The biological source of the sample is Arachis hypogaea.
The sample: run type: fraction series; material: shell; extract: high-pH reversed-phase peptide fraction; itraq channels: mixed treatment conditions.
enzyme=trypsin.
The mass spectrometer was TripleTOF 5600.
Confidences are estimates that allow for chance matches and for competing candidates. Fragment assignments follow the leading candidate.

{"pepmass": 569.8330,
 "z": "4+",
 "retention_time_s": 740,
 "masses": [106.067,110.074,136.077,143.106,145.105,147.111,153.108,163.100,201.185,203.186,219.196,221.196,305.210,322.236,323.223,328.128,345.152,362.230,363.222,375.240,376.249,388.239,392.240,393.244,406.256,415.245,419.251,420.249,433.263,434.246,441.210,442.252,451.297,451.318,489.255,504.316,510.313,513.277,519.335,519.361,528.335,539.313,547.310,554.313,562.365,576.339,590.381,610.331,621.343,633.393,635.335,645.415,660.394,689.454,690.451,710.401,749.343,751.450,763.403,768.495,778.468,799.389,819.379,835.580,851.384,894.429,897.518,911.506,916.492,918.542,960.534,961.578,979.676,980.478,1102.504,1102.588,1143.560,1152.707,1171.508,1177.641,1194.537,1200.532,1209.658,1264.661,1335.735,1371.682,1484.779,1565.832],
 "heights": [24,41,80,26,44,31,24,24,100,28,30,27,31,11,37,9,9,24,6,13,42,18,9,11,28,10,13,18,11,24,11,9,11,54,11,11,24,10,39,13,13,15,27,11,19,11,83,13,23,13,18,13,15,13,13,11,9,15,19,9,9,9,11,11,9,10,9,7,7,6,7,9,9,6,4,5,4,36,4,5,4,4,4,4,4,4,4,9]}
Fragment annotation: {"b3": 590.38, "Y immonium": 136.08, "y1": 451.32, "b2": 519.34, "y5": 1152.71, "tag ion": 305.21, "b1": 406.26, "y4^2+": 528.34, "b4": 689.45, "b7": 961.58}
Leading candidate: (itraq8)-TLAVSANYPDGK(itraq8)K(itraq8) [99%]
Chemical formula: C81[13C]21H170N25[15N]3O29; Error: -12.1 ppm; Share of listed intensity explained: 24%; Bonds covered: 8 of 12; Protein's organism: Arachis hypogaea